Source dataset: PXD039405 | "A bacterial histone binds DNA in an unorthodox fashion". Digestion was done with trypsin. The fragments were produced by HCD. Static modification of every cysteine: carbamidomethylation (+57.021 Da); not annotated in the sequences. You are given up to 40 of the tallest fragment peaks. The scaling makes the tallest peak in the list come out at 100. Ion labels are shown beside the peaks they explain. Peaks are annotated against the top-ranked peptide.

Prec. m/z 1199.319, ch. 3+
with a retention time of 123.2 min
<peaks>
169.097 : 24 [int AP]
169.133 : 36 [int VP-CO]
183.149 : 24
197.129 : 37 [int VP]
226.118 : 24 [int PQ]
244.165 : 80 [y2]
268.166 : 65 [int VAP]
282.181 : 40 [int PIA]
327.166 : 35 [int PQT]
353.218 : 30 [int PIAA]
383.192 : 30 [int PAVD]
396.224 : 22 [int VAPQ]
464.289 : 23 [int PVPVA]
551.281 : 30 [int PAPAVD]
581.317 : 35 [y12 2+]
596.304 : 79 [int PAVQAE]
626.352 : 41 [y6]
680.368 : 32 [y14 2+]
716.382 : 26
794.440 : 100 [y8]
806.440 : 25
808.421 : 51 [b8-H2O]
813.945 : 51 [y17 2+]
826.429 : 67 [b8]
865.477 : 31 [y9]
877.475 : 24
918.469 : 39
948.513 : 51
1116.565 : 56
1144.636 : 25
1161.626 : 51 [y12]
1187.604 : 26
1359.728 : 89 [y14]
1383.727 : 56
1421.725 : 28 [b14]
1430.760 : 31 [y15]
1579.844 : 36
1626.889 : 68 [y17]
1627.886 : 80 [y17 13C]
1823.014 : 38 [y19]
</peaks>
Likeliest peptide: EVAPQTTVPAVQAEPIAAPVPVAPTPAQAPAPAVDPK
P(correct): 0.90
Next best: none
Monoisotopic mass: 3594.9297 Da; Matched intensity: 78%; Bond coverage: 11 of 36; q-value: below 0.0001; Protein's organism: Bdellovibrio bacteriovorus; Measured neutral mass: 3594.935 Da; Residues the ladder does not order: E1-V8, P9-E14, P15-A18, P19-V20, P21-V22, P24-T25, P26-Q28, P30-A31, P32-D35, P36-K37